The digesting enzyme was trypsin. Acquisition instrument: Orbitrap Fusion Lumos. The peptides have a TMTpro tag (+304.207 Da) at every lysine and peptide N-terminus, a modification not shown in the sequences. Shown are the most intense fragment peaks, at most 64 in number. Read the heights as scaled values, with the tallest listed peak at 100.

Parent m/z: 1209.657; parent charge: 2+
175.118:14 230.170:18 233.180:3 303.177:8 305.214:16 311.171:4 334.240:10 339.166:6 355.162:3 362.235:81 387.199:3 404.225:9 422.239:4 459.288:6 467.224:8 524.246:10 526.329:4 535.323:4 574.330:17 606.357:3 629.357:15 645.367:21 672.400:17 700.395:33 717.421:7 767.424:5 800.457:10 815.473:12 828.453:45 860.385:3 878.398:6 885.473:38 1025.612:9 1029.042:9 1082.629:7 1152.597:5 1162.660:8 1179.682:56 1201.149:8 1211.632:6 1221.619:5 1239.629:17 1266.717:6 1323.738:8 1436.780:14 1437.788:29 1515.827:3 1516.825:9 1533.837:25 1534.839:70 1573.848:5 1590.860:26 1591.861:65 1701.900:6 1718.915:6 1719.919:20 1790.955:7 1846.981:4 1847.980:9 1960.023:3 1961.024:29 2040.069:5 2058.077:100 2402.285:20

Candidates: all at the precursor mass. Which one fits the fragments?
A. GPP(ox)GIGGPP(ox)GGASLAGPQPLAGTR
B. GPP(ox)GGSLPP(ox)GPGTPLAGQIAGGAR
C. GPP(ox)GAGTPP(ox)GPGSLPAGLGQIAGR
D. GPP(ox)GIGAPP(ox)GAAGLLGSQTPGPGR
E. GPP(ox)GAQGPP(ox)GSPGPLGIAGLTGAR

Option E: GPP(ox)GAQGPP(ox)GSPGPLGIAGLTGAR. Ion types: b and y; matched: 8 for A, 8 for B, 10 for C, 7 for D and 27 for E.

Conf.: 0.90
Peak identities:
362.24 → b1
1179.68 → y13
828.45 → b6
885.47 → b7
700.40 → b5
1590.86 → y18
1533.84 → y17
645.37 → y7
1239.63 → b11
574.33 → y6
672.40 → a5
305.21 → cleaved tag
629.36 → b4
1436.78 → y16
175.12 → y1
815.47 → y9
800.46 → a6
334.24 → a1
524.25 → int. PP(ox)GAQG
1029.04 → y23(2+)
404.23 → y4
1025.61 → y11
303.18 → y3
467.22 → int. PP(ox)GAQ
1201.15 → precursor-NH3(2+)
1323.74 → y15
1162.66 → y13-NH3
1082.63 → y12
1266.72 → y14
1718.92 → y19
1701.90 → y19-NH3
1211.63 → a11
339.17 → int. PP(ox)GA
459.29 → b2
1152.60 → b10
767.42 → y17(2+)
1221.62 → b11-H2O
1846.98 → y21
535.32 → int. PGPLGI
422.24 → int. PGPLG
387.20 → y4-NH3
355.16 → int. PP(ox)GS
1960.02 → y22
1515.83 → y17-H2O